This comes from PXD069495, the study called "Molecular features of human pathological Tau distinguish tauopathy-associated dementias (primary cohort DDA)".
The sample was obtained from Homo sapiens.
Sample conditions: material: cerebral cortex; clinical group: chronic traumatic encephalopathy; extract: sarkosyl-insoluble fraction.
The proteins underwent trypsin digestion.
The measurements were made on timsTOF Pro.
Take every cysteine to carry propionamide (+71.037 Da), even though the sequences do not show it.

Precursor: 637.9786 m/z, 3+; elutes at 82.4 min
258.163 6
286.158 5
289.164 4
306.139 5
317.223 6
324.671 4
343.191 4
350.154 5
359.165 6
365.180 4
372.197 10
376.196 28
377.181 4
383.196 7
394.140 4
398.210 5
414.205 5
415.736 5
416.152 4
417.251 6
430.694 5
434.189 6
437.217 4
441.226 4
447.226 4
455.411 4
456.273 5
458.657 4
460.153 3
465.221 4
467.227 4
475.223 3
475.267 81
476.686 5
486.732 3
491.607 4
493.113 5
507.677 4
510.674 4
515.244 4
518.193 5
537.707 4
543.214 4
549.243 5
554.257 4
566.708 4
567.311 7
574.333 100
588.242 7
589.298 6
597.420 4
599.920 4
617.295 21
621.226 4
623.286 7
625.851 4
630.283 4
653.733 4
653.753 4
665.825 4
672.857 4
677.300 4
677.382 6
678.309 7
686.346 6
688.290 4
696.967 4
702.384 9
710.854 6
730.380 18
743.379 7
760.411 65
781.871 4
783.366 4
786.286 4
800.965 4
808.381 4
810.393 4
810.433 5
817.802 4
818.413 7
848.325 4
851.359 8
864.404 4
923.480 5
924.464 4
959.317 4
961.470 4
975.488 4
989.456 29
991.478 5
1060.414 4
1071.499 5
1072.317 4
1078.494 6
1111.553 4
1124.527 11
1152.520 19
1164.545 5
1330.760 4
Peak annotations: {"y5": 574.33, "y4": 475.27, "y6": 760.41, "b10": 989.46, "y3": 376.20, "b6": 617.30, "b11": 1152.52, "b7": 730.38, "a11": 1124.53, "y6-17^2+": 372.20, "a7": 702.38, "int. PDVA": 383.20, "y6-17": 743.38, "a6": 589.30, "y3-17": 359.17, "int. WV-28": 258.16, "y9-17": 1078.49, "y13-17^2+": 710.85, "y10-18": 1164.55, "int. YW": 350.15, "y7": 923.48, "int. WV": 286.16, "a4": 447.23, "y2": 289.16, "a10": 961.47, "b4": 475.22}
ID: YPDVAALSDGYWVVSNR, 99%
Elemental formula: C87H126N22O27
Calculated monoisotopic mass: 1910.9163 Da
Error: -1.2 ppm
Matched intensity: 59%
Bond coverage: 9 of 16
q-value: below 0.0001
Protein match: Tripeptidyl-peptidase 1 (TPP1, O14773)
Residues whose order the peaks leave open: Y1-V4, S8-G10, N16-R17